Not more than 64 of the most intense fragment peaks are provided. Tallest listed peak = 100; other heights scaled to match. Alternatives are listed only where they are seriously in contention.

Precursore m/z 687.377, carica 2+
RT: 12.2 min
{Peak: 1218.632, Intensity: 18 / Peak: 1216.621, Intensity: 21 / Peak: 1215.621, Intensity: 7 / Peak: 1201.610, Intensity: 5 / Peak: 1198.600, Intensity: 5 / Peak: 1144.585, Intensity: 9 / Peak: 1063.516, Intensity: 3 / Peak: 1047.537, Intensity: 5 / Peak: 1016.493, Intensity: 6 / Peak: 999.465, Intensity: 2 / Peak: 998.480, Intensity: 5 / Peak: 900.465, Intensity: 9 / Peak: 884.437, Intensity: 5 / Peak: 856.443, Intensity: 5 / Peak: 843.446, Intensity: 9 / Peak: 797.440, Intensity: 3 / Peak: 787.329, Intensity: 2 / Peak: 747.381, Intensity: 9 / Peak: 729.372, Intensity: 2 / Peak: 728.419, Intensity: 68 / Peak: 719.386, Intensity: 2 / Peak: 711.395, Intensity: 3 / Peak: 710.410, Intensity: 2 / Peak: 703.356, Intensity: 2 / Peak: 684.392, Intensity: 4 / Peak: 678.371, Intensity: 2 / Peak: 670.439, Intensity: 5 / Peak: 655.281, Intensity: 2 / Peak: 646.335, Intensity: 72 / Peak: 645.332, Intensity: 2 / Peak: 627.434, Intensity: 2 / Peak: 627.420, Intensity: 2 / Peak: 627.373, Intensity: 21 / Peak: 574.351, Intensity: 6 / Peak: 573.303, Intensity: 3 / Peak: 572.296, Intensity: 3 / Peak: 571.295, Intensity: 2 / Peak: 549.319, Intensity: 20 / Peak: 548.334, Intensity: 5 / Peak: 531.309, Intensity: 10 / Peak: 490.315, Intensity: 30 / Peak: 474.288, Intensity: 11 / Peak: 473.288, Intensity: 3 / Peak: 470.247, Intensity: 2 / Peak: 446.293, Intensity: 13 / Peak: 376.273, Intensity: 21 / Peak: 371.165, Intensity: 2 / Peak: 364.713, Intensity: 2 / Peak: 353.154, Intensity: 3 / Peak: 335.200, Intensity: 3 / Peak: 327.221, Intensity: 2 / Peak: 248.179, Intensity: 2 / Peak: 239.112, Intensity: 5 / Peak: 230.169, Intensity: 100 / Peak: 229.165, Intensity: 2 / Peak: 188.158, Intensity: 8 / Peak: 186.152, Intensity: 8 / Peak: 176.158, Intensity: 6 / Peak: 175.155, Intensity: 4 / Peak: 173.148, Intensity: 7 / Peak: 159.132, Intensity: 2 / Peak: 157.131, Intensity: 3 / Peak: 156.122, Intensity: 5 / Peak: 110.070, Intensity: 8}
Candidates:
- [TMT6plex]-PFGN[Deamidated]THNK[TMT6plex] [almost certain]
Mods: a TMT 6/10/11-plex tag on the N-terminus, deamidation on N4 and a TMT 6/10/11-plex tag on K8 | Elemental formula: C56[13C]8H98N14[15N]2O17 | Share of listed intensity explained: 69% | Backbone bonds with an ion: 7 of 7 | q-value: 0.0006 | Measured neutral mass: 1372.739 Da | Order taken from the database: none
Peak annotations: 376.273 -> y1 | 490.315 -> y2 | 627.373 -> y3 | 728.419 -> y4 | 364.713 -> y4(2+) | 843.446 -> y5 | 900.465 -> y6 | 1047.537 -> y7 | 327.221 -> b1 | 474.288 -> b2 | 531.309 -> b3 | 646.335 -> b4 | 747.381 -> b5 | 884.437 -> b6 | 998.480 -> b7 | 473.288 -> y2-NH3 | 710.410 -> y4-H2O | 711.395 -> y4-NH3 | 729.372 -> b5-H2O | 446.293 -> a2 | 719.386 -> a5 | 856.443 -> a6 | 678.371 -> prec-H2O(2+) | 239.112 -> int TH | 353.154 -> int THN | 110.070 -> imm(H) | 230.169 -> tag ion

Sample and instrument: The protease used was trypsin. The spectra were recorded with HCD fragmentation.